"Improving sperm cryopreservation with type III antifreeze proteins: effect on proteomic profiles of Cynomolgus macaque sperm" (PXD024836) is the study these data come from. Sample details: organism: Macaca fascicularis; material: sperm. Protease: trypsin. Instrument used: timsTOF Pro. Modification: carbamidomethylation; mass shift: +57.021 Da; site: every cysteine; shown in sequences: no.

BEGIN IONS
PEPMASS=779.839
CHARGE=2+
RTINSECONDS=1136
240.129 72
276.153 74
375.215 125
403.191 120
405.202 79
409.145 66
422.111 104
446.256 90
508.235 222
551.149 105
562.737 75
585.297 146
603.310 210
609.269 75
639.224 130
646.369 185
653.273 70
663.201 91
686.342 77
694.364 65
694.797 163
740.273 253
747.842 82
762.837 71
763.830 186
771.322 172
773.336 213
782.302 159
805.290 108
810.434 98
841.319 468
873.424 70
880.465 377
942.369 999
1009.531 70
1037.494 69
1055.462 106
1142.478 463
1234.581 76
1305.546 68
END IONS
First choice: M(+15.99)CNEQAYSLAVEK [uncertain, 50%] or M(+15.99)CNEQAYSIAVEK [uncertain, 50%]
The I/L forms fit the peaks equally well.
Observed mass: 1557.663 Da
Marked peaks (best match):
y2 276.153
y3 375.215
b3 422.111
y4 446.256
b4 551.149
y6 646.369
p-CH4SO²⁺ 747.842
p-NH3²⁺ 771.322
y8 880.465
y11-NH3 1234.581